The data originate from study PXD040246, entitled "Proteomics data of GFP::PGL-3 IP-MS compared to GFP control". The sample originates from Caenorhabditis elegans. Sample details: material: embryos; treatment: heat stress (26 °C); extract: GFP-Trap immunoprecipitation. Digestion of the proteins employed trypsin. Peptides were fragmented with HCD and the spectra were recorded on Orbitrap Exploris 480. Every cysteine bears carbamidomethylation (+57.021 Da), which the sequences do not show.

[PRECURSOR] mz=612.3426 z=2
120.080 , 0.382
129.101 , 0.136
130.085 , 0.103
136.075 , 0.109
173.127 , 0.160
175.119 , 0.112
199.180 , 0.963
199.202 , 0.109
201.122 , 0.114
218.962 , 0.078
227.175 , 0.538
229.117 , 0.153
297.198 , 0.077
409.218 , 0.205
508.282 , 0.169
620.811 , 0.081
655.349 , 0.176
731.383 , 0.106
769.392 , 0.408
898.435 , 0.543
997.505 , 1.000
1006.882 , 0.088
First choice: LIVENFVSFR 0.99
Chemical formula: C58H90N14O15; Theoretical neutral mass: 1222.6710 Da; Precursor error: -0.3 ppm; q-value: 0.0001; Protein's organism: Caenorhabditis elegans
Fragment annotation:
120.080 , 0.382 F immonium
129.101 , 0.136 ?
130.085 , 0.103 ?
136.075 , 0.109 ?
173.127 , 0.160 ?
175.119 , 0.112 y1
199.180 , 0.963 a2
199.202 , 0.109 ?
201.122 , 0.114 VE-28 internal
218.962 , 0.078 ?
227.175 , 0.538 b2
229.117 , 0.153 VE internal
297.198 , 0.077 ?
409.218 , 0.205 y3
508.282 , 0.169 y4
620.811 , 0.081 ?
655.349 , 0.176 y5
731.383 , 0.106 ?
769.392 , 0.408 y6
898.435 , 0.543 y7
997.505 , 1.000 y8
1006.882 , 0.088 ?